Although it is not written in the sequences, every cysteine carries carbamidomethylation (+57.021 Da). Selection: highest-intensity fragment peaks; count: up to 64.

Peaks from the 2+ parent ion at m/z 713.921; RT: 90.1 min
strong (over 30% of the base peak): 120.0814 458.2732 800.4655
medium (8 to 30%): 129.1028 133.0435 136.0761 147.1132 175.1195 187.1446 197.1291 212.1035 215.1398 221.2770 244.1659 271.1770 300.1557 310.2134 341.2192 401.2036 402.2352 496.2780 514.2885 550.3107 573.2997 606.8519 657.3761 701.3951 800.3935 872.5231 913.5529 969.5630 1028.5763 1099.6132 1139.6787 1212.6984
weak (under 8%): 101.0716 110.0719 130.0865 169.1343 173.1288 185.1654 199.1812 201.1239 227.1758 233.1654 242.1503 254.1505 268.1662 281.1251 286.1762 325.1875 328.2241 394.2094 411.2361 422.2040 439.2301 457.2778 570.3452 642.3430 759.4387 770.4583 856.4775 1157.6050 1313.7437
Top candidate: ITLADIVKDPVSR [0.99]
Modified residues: none | Explained intensity: 60% | Residues whose order the peaks leave open: P10-S12
Identified fragments:
175.1195: y1
187.1446: a2
197.1291: b2-H2O
215.1398: b2
268.1662: TLA-H2O internal
286.1762: TLA internal
300.1557: LAD internal
310.2134: b3-H2O
328.2241: b3
401.2036: TLAD internal
457.2778: y8 2+
458.2732: y4
496.2780: b5-H2O
514.2885: b5
550.3107: y10 2+
573.2997: y5
606.8519: y11 2+
657.3761: y12 2+
701.3951: y6
800.4655: y7
913.5529: y8
969.5630: b9
1028.5763: y9
1099.6132: y10
1212.6984: y11
1313.7437: y12

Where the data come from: The sample was prepared from Homo sapiens. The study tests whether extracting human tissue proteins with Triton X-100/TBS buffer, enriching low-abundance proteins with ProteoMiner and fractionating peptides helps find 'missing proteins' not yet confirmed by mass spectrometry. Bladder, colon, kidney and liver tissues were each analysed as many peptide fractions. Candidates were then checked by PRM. Sample details: material: bladder tissue; method: LC-MS/MS, Q Exactive HF. Peptide fragmentation: HCD.